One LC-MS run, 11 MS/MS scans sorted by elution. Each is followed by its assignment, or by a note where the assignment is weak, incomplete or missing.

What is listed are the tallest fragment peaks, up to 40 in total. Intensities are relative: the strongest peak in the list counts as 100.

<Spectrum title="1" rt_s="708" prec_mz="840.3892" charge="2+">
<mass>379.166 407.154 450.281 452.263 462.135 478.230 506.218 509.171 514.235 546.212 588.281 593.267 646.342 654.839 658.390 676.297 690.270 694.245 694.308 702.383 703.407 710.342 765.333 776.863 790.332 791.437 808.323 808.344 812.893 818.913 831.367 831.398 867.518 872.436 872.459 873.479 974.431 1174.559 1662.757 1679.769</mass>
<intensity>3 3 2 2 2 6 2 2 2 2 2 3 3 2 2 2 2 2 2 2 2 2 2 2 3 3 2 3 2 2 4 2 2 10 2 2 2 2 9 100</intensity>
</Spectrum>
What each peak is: 452.263 is y4; 646.342 is y6 +GH; 872.436 is y8 +PE; 1174.559 is y11 +SNT; 407.154 is b4; 506.218 is b5 +V; 593.267 is b6 +S; 808.344 is b8 +NT; 710.342 is y13-NH3 2+; 690.270 is b7-NH3; 790.332 is b8-H2O; 478.230 is a5; 831.398 is prec-H2O 2+; 1679.769 is prec
Shortlist:
1) GADYVSNTPEGHAHPK, high
PTMs: none
Share of listed intensity explained: 70%

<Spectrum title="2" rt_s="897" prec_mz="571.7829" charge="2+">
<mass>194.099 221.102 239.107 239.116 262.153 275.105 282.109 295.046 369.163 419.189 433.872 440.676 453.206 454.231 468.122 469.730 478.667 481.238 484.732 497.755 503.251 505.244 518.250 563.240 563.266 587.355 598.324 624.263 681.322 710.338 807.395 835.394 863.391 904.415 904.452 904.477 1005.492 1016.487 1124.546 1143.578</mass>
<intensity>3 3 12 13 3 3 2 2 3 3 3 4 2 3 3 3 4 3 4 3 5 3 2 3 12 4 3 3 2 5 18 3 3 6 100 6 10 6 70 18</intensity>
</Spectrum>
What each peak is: 262.153 is y2 +SR; 710.338 is y6; 807.395 is y7 +P; 904.452 is y8 +P; 1005.492 is y9 +T; 503.251 is y9 2+; 239.116 is b2 +HT; 681.322 is b6; 484.732 is b9 2+ +AES; 221.102 is b2-H2O; 863.391 is b8-H2O; 563.266 is prec-NH3 2+
Shortlist:
1) HTPPFTAESR, very high
PTMs: none
Share of listed intensity explained: 50%

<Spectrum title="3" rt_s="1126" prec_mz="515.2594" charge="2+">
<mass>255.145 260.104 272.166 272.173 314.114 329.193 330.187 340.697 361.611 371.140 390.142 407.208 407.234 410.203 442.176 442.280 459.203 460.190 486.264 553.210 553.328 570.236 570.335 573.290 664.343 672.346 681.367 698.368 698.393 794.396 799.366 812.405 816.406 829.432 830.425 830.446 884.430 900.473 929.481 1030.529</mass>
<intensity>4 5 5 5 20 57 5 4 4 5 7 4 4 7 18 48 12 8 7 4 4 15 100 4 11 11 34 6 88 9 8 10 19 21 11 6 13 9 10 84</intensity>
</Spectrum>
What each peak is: 272.173 is y2 +PR; 329.193 is y3 +G; 442.280 is y4 +L; 570.335 is y5 +Q; 698.393 is y6 +Q; 829.432 is y7 +M; 900.473 is y8 +A; 460.190 is b4; 255.145 is y2-NH3; 681.367 is y6-NH3; 812.405 is y7-NH3; 314.114 is b3-H2O; 442.176 is b4-H2O; 570.236 is b5-H2O; 459.203 is internal AMQQ
Shortlist:
1) EAMQQLGPR, very high
PTMs: none
Share of listed intensity explained: 64%

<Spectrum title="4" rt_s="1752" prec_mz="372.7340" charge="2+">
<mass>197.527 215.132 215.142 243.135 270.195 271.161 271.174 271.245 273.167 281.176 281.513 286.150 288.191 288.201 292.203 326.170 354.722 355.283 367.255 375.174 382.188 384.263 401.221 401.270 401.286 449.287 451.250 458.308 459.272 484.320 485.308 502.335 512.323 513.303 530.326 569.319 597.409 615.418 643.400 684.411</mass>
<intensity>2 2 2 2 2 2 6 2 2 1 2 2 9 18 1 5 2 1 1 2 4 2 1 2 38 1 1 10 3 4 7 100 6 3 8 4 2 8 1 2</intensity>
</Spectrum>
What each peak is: 502.335 is y5; 615.418 is y6 +L; 243.135 is b2 +EL; 485.308 is y5-NH3; 215.142 is a2
Shortlist:
1) ELKAGVK, low

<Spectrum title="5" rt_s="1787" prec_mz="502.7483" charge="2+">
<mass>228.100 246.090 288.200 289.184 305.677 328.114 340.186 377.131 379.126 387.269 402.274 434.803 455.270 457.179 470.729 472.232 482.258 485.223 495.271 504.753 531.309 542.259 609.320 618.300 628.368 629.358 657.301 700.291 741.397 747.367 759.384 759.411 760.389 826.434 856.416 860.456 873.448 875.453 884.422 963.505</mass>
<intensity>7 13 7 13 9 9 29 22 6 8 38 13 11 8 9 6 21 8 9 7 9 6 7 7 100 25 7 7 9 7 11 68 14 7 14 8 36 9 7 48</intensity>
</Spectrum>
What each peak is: 289.184 is y3 +AAK; 402.274 is y4 +L; 531.309 is y5 +E; 628.368 is y6 +P; 759.411 is y7 +M; 873.448 is y8 +N; 246.090 is b2 +MN; 377.131 is b3 +M; 305.677 is y6-H2O 2+; 741.397 is y7-H2O; 856.416 is y8-NH3; 340.186 is internal PEL; 482.258 is internal PELAA
Shortlist:
1) MNMPELAAK, very high
PTMs: none
Share of listed intensity explained: 58%

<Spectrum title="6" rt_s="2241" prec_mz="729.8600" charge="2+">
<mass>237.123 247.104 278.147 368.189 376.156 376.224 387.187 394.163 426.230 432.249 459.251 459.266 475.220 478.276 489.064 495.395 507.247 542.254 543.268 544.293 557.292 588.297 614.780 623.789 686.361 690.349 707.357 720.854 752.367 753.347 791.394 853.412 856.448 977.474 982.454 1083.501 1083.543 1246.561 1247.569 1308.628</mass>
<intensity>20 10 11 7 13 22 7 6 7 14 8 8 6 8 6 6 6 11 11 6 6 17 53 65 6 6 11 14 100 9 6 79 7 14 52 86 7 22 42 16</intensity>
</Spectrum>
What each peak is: 752.367 is y6; 853.412 is y7 +T; 982.454 is y8 +E; 1083.501 is y9 +T; 542.254 is y9 2+; 1246.561 is y10 +Y; 623.789 is y10 2+; 376.224 is b3 +LVY; 707.357 is b6 +TET; 614.780 is y10-H2O 2+; 459.266 is b4-H2O; 588.297 is b5-H2O; 720.854 is prec-H2O 2+; 394.163 is internal YTE; 475.220 is internal PTEF
Shortlist:
1) LVYTETPTEFMK, high
PTMs: none
Share of listed intensity explained: 68%

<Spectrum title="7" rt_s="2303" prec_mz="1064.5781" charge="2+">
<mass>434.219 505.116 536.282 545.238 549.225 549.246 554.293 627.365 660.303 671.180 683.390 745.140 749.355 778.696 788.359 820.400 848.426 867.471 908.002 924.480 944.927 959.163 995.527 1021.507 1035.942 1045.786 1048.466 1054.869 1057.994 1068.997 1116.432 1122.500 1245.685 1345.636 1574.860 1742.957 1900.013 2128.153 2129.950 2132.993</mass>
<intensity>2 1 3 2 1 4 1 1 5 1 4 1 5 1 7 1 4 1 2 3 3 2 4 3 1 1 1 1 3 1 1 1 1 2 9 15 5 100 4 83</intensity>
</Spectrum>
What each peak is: 683.390 is y7; 867.471 is y9 +PS; 924.480 is y10 +G; 995.527 is y11 +A; 1574.860 is y17; 1742.957 is y19 +PA; 554.293 is b6; 536.282 is b6-H2O; 2128.153 is prec
Shortlist:
1) NLSAPAPGQIALAGPSGGPPVTR, high
PTMs: none
Share of listed intensity explained: 47%

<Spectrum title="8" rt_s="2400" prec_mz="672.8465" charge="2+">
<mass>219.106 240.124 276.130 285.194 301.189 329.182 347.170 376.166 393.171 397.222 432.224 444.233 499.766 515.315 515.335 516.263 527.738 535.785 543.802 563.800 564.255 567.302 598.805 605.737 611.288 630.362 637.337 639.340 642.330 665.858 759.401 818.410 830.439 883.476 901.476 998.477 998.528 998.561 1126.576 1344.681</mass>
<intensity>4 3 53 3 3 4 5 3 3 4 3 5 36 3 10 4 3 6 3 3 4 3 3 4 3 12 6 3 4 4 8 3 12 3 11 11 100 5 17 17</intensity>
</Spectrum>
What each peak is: 515.335 is y5; 630.362 is y6 +D; 759.401 is y7 +E; 830.439 is y8 +A; 901.476 is y9 +A; 998.528 is y10 +P; 499.766 is y10 2+; 1126.576 is y12 +GA; 563.800 is y12 2+; 637.337 is y13 2+ +F; 276.130 is b3 +AFG; 347.170 is b4 +A; 883.476 is y9-H2O
Shortlist:
1) AFGAPAAEDLLGGR, very high
PTMs: none
Share of listed intensity explained: 70%

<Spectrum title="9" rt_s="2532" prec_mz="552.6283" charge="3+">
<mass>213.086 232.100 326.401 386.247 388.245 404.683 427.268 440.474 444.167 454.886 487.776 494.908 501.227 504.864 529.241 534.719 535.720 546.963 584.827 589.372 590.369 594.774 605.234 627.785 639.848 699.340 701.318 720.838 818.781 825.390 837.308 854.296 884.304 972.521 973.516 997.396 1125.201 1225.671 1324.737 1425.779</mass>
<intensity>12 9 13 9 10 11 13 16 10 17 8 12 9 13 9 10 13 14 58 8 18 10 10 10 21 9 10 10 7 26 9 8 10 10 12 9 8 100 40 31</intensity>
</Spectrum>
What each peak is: 972.521 is y8; 584.827 is y10 2+ +PV; 1225.671 is y11 +G; 1324.737 is y12 +V; 1425.779 is y13 +T; 213.086 is b2-H2O; 973.516 is y8 13C
Shortlist:
1) TETVGPVAFDHLLTR, low
2) TETVGPVAFDHLITR, very low

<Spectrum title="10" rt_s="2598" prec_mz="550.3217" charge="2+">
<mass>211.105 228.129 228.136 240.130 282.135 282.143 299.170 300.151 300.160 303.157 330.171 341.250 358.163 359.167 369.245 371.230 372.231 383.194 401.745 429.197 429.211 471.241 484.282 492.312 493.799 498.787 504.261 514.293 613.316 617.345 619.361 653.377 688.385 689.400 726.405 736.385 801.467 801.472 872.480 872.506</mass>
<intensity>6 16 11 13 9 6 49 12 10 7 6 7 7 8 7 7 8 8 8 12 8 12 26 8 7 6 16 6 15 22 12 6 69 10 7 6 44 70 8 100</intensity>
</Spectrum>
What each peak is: 504.261 is y4; 617.345 is y5 +L; 688.385 is y6 +A; 801.472 is y7 +L; 872.506 is y8 +A; 228.136 is b2 +NL; 299.170 is b3 +A; 371.230 is y3-H2O; 211.105 is b2-NH3; 282.143 is b3-NH3; 429.197 is internal ALDE; 471.241 is internal LDEL
Shortlist:
1) NLALALDELK, very high
PTMs: none
Share of listed intensity explained: 56%

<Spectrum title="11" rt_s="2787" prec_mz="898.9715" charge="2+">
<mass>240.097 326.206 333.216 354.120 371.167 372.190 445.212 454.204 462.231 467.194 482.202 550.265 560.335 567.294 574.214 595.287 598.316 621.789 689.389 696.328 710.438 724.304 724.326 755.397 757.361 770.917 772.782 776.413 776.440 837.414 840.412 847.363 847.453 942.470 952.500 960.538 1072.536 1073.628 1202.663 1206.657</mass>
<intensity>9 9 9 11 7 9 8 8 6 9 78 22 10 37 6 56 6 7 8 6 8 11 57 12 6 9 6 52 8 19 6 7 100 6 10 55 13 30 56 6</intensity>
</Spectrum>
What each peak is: 333.216 is y3 +VSK; 560.335 is y5 +NI; 689.389 is y6 +E; 776.413 is y7 +S; 847.453 is y8 +A; 960.538 is y9 +I; 1073.628 is y10 +L; 1202.663 is y11 +E; 240.097 is b2 +(-17.03)-QQ; 482.202 is b4 +NQ; 595.287 is b5 +I; 724.326 is b6 +E; 837.414 is b7 +L; 770.917 is y14-NH3 2+; 454.204 is a4; 696.328 is a6; 371.167 is internal QNQ
Shortlist:
1) (-17.03)-QQNQIELIASENIVSK, very high
PTMs: cyclisation to pyroglutamate on the N-terminus
Share of listed intensity explained: 71%

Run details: Sample species: Caulobacter vibrioides NA1000. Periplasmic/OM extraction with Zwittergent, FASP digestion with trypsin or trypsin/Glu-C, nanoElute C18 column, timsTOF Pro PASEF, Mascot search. Sample conditions: strain: NA1000; medium: PYE. Peptides were generated by digestion with trypsin. The mass spectrometer was timsTOF Pro.